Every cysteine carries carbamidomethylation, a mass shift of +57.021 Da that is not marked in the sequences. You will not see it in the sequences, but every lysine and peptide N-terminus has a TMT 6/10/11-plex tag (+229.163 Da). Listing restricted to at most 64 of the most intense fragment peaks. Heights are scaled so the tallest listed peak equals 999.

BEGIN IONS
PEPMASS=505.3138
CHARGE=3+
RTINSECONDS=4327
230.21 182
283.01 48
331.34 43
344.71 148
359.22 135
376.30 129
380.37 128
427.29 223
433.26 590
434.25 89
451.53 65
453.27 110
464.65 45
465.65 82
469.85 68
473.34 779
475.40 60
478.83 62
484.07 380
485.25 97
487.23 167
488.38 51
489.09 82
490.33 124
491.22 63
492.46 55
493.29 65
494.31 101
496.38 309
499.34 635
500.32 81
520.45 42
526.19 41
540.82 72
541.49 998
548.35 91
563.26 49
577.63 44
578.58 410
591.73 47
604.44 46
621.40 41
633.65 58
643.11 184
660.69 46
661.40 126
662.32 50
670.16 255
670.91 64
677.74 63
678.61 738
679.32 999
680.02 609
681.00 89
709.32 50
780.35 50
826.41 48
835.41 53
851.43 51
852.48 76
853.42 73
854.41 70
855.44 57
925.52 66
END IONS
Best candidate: EHKLDGK
Estimated probability: 99%
Modified residues: only the fixed ones | Formula: C59[13C]12H119N14[15N]3O18 | Calculated mass: 1512.9233 Da | Mass error: -2.4 ppm | Explained intensity: 38% | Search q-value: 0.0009 | Stretches of unproven order: none
Fragment matches: 541.49 = b5(2+), 499.34 = precursor-H2O(3+), 433.26 = y2, 578.58 = y6(2+), 484.07 = b4(2+), 496.38 = b2, 427.29 = b3(2+), 359.22 = b1, 376.30 = y1, 661.40 = y4, 548.35 = y3, 434.25 = y2 isotope, 662.32 = y4 isotope

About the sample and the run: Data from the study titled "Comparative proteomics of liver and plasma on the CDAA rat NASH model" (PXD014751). Sampled organism(s): Rattus norvegicus. The sample: strain: Han Wistar (RjHan:WI); time: 12 weeks on diet; diet: CDAA and CSAA animals mixed in one TMT plex. The digestion used trypsin. Measured on Orbitrap Fusion Lumos (CID). Fragments were measured at unit resolution, so match them within 0.5 m/z.